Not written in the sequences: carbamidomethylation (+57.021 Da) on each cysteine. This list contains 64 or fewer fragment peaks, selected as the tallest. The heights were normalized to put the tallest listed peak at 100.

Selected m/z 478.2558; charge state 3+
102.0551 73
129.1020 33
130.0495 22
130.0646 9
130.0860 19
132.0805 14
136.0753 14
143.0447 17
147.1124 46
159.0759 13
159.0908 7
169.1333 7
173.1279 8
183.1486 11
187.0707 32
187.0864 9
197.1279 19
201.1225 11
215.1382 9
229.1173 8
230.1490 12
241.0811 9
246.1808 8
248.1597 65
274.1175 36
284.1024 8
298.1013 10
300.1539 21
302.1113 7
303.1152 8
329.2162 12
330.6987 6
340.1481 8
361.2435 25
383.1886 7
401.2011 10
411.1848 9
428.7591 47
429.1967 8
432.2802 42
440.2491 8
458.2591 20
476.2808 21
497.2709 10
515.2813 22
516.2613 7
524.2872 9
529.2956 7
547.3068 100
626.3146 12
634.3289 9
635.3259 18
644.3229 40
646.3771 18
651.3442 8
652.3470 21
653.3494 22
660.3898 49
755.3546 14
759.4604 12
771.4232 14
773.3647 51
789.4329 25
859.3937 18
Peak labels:
  147.1124 y1
  248.1597 y2
  361.2435 y3
  432.2802 y4
  547.3068 y5
  660.3898 y6
  330.6987 y6++
  789.4329 y7
  329.2162 b3
  458.2591 b4
  515.2813 b5
  644.3229 b6
  773.3647 b7
  129.1020 y1-H2O
  130.0860 y1-NH3
  230.1490 y2-H2O
  529.2956 y5-H2O
  771.4232 y7-H2O
  440.2491 b4-H2O
  497.2709 b5-H2O
  626.3146 b6-H2O
  755.3546 b7-H2O
  159.0759 int(EG-CO)
  173.1279 int(SL-CO)
  187.0707 int(EG)
  197.1279 int(LT-H2O)
  201.1225 int(SL)
  215.1382 int(LT)
  229.1173 int(LD)
  300.1539 int(LEG)
  401.2011 int(DALT)
  429.1967 int(LEGE)
  102.0551 immonium E
Call: KSLEGEELDALTK (very strong, 99%)
Elemental formula: C61H105N15O24; Monoisotopic mass: 1431.7457 Da; Organism: Marchantia polymorpha; Precursor neutral mass: 1431.746 Da

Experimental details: Species sampled: Marchantia polymorpha. Sample conditions: run type: fraction series; material: thallus with rhizoids; pooled conditions: Tak-1, Tak-2, Mpfer-1, Mpmri-1; extract: strong cation exchange fractionation; fraction: SCX fraction 7. The digest was prepared with trypsin. Instrument: Q Exactive Plus; fragmentation: HCD.